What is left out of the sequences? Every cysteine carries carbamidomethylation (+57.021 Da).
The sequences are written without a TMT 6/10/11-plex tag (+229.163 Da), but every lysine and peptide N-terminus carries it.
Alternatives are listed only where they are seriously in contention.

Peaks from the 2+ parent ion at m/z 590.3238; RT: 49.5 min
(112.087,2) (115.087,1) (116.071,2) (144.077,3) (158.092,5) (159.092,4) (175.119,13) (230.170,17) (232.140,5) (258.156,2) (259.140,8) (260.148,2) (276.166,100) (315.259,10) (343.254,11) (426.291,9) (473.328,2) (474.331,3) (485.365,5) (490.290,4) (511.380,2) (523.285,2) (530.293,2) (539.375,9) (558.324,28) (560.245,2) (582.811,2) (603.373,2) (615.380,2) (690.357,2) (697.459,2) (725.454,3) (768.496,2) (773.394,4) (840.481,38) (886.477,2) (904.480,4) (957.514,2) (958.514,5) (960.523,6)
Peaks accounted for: y1 +R (175.12) | y2 +T (276.17) | y5 +IWD (690.36) | b1 +L (343.25) | b2 +M(+15.99) (490.29) | b3 +I (603.37) | b5 +WD (904.48) | y1-NH3 (158.09) | y2-H2O (258.16) | y2-NH3 (259.14) | y4-NH3 (560.25) | y6-CH4SO (773.39) | b2-CH4SO (426.29) | b3-CH4SO (539.38) | b4-CH4SO (725.45) | b5-CH4SO (840.48) | b5-H2O (886.48) | a1 (315.26) | p-CH4SO++ (558.32) | imm(R-NH3) (112.09) | imm(W) (159.09) | tag ion (230.17)
Best match: LM(+15.99)IWDTR
Match confidence: 0.65
Could also be: IM(+15.99)IWDTR (0.35)
I/L variants: identical fragment masses.
Measured neutral mass: 1178.633 Da

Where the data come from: The sample was sourced from Rattus norvegicus. The proteins had been digested by trypsin. The spectra come from Q Exactive, and fragmentation was by HCD.